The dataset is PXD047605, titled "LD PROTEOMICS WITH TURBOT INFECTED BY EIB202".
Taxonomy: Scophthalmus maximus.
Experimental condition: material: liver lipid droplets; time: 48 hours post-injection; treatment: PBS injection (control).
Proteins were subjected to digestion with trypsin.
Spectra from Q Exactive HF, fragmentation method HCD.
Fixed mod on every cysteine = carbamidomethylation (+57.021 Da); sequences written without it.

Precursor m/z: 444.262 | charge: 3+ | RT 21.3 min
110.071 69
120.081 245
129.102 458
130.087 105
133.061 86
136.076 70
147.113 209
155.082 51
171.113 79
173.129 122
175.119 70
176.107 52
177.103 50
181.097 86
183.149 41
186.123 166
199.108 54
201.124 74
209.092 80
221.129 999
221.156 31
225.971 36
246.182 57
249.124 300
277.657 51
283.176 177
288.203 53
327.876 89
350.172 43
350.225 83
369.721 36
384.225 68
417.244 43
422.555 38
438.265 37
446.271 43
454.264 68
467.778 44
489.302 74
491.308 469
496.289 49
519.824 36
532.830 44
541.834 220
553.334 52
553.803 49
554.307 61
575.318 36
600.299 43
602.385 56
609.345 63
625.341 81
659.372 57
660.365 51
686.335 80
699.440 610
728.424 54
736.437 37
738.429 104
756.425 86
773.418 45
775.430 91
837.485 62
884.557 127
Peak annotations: 147.11 = y1, 246.18 = y2, 489.30 = y5, 602.39 = y6, 699.44 = y7, 350.23 = y7²⁺, 884.56 = y9, 491.31 = y10²⁺, 327.88 = y10³⁺, 541.83 = y11²⁺, 249.12 = b2, 350.17 = b3, 129.10 = y1-H2O, 130.09 = y1-NH3, 532.83 = y11-H2O²⁺, 221.13 = a2, 438.27 = p-H2O³⁺, 155.08 = int PG, 171.11 = int AV, 181.10 = int TP-H2O, 186.12 = int GK, 199.11 = int TP, 283.18 = int PGK, 384.23 = int TPGK, 454.26 = int PLTAA, 553.33 = int PLTAAV, 120.08 = imm F
Matches:
1. TFTPGKPLTAAVK: 0.99
PTMs: none
Theoretical neutral mass: 1329.7656 Da
Matched intensity: 70%
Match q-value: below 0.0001
Observed mass: 1329.764 Da
Residues whose order the peaks leave open: T1-F2, G5-K6, T9-A11
Probably co-isolated: EPDGPVLAHELR, charge 3, m/z 444.90; its peaks: 175.12 = y1, 288.20 = y2, 417.24 = y3, 554.31 = y4, 625.34 = y5, 738.43 = y6